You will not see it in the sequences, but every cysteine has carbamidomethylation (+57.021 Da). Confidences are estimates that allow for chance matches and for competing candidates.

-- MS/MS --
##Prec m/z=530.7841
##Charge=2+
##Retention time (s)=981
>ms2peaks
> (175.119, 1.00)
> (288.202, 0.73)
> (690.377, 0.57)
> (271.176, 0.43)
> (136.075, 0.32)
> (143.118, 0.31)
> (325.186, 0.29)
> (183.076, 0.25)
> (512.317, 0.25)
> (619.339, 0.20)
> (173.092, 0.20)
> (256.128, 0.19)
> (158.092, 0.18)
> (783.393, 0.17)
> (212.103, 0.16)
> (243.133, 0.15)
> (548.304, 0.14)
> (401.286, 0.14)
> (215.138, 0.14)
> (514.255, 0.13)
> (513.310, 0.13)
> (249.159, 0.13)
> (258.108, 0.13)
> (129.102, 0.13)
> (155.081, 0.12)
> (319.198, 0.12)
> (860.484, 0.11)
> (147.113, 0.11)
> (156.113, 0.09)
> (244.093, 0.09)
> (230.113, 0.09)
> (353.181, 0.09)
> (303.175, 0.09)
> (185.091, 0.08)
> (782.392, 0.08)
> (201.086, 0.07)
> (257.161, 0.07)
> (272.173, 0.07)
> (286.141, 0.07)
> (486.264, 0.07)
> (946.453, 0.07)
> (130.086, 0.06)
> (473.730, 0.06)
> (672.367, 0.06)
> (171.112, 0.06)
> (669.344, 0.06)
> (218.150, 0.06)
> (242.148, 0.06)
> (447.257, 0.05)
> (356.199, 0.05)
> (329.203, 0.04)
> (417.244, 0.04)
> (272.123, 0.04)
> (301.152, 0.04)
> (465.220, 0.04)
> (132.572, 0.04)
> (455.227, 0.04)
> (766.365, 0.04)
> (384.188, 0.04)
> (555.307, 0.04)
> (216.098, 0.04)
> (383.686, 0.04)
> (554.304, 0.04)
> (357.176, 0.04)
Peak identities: 147.113 (y1 +K) | 218.150 (y2 +A) | 319.198 (y3 +T) | 447.257 (y4 +Q) | 548.304 (y5 +T) | 619.339 (y6 +A) | 690.377 (y7 +A) | 860.484 (y9 +GI) | 201.086 (b2 +EA) | 258.108 (b3 +G) | 129.102 (y1-H2O) | 130.086 (y1-NH3) | 672.367 (y7-H2O) | 183.076 (b2-H2O) | 353.181 (b4-H2O) | 173.092 (a2) | 230.113 (a3) | 242.148 (int. AGI) | 301.152 (int. ATQ)
Shortlist: {"EAGIAATQTAK": 0.99}
Theoretical neutral mass: 1059.5560 Da
Intensity explained: 28%
Backbone bonds with an ion: 9 of 10
Protein match: Cholesin (Chlsn, Q9CXL3)
Precursor neutral mass: 1059.554 Da

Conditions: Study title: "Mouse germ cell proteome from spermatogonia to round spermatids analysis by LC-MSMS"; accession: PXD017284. Organism of origin: Mus musculus. Conditions of this sample: material: male germ cells; time: round spermatids; fraction: fraction 1. Cleavage enzyme: trypsin. Data were collected with HCD fragmentation on Q Exactive HF.